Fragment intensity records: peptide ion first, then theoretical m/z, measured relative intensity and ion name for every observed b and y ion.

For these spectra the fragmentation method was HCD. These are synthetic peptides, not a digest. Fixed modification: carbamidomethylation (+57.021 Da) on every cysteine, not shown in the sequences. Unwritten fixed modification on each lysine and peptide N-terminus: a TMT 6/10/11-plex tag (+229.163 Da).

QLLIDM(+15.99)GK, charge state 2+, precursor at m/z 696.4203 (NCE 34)
1034.612	0.060 y7
959.543	0.010 b6
921.528	0.050 y6
812.508	0.470 b5
808.444	0.070 y5
697.481	0.310 b4
695.360	0.120 y4
584.397	0.730 b3
580.333	0.200 y3
471.313	0.740 b2
433.297	0.310 y2
376.276	0.130 y1
358.229	1.000 b1

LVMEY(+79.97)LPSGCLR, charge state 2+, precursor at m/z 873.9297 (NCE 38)
1572.740	0.020 b11
1404.605	0.090 y11
1305.537	0.140 y10
1174.496	0.040 y9
1058.520	0.210 b6
1045.454	0.090 y8
945.435	0.270 b5
802.424	0.110 y7
702.406	0.350 b4
689.340	0.350 y6
592.287	0.060 y5
573.363	0.240 b3
505.255	0.190 y4
448.234	0.060 y3
442.323	0.680 b2
343.254	1.000 b1
288.203	0.100 y2
175.119	0.400 y1

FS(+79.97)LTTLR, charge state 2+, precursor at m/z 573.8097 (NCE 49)
603.382	0.060 y5
490.298	0.060 y4
389.251	0.070 y3
377.239	0.310 b1
288.203	0.120 y2
175.119	1.000 y1

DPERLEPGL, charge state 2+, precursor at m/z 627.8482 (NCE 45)
969.520	0.010 b6
910.499	0.550 y8
684.404	0.060 y6
571.292	0.450 b3
562.301	0.020 b8++
485.264	0.160 b6++
442.250	0.110 b2
420.742	0.050 b5++
415.219	0.010 y4
364.200	0.290 b4++
345.197	1.000 b1
286.176	0.340 y3
189.123	0.100 y2
132.102	0.030 y1

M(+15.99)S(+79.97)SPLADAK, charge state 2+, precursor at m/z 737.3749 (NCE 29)
1097.544	0.030 y8
1027.437	0.130 b7
930.546	0.330 y7
912.410	0.020 b6
843.514	0.360 y6
841.373	0.010 b5
746.461	0.040 y5
633.377	0.110 y4
631.236	0.040 b3
562.340	0.130 y3
544.204	0.100 b2
447.313	1.000 y2
377.206	0.140 b1
376.276	0.190 y1

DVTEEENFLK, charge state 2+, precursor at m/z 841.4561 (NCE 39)
1337.715	0.020 y9
1306.636	0.020 b9
1238.647	0.030 y8
1193.552	0.050 b8
1137.599	0.020 y7
1046.484	0.140 b7
1008.556	0.030 y6
932.441	0.110 b6
879.514	0.040 y5
803.398	0.140 b5
750.471	0.070 y4
674.356	0.170 b4
636.428	0.090 y3
545.313	0.150 b3
489.360	0.190 y2
444.266	0.270 b2
376.276	0.580 y1
345.197	1.000 b1

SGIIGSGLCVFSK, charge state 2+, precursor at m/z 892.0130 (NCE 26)
1466.824	0.200 y12
1409.802	0.060 y11
1407.750	0.150 b12
1320.718	0.250 b11
1296.718	0.530 y10
1183.634	1.000 y9
1173.650	0.280 b10
1126.613	0.220 y8
1074.582	0.180 b9
1039.581	0.320 y7
982.559	0.140 y6
914.551	0.280 b8
869.475	0.460 y5
801.467	0.110 b7
744.445	0.240 b6
709.445	0.160 y4
657.413	0.240 b5
648.863	0.080 y10++
610.376	0.410 y3
600.392	0.880 b4
487.308	0.920 b3
463.308	0.420 y2
376.276	0.440 y1
374.224	0.110 b2
317.202	0.200 b1

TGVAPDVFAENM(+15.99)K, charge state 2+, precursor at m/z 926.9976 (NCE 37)
1366.687	0.020 y10
1330.684	0.060 b11
1295.650	0.050 y9
1216.641	0.090 b10
1087.599	0.080 b9
1083.571	0.030 y7
1016.561	0.130 b8
984.502	0.030 y6
869.493	0.190 b7
837.434	0.050 y5
770.425	0.520 b6
766.397	0.040 y4
655.398	0.020 b5
637.354	0.060 y3
558.345	0.870 b4
523.311	0.040 y2
487.308	1.000 b3
388.239	0.490 b2
376.276	0.300 y1
331.218	0.240 b1